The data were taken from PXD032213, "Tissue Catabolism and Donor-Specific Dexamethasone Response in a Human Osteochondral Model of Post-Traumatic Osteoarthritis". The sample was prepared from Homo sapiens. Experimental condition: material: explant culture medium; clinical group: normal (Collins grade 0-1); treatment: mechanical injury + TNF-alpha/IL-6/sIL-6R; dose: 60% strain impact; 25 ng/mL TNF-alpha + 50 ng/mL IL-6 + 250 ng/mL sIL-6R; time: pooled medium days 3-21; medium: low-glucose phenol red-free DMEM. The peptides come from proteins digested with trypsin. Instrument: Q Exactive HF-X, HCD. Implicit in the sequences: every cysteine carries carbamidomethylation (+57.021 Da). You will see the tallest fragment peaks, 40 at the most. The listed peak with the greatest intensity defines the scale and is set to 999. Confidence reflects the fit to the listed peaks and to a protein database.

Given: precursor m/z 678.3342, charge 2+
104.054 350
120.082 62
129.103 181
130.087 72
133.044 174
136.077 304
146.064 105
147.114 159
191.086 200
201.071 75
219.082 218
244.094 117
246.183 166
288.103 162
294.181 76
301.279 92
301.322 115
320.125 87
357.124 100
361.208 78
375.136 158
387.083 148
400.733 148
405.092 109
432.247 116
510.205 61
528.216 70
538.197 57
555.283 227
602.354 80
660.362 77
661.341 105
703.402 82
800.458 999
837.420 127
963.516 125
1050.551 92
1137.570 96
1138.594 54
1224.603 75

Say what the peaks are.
{"147.11": "y(1)", "246.18": "y(2)", "361.21": "y(3)", "432.25": "y(4)", "602.35": "y(6)", "703.40": "y(7)", "800.46": "y(8)", "400.73": "y(8)²⁺", "963.52": "y(9)", "1050.55": "y(10)", "1137.57": "y(11)", "1224.60": "y(12)", "219.08": "b(2)", "129.10": "y(1)-H2O", "130.09": "y(1)-NH3", "201.07": "b(2)-H2O", "288.10": "b(3)-H2O", "375.14": "b(4)-H2O", "538.20": "b(5)-H2O", "191.09": "a(2)", "555.28": "int. PTGLAD", "104.05": "M immonium", "136.08": "Y immonium"}

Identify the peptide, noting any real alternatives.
{"MSSSYPTGLADVK": "99%"}

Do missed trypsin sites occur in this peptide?
Zero missed sites.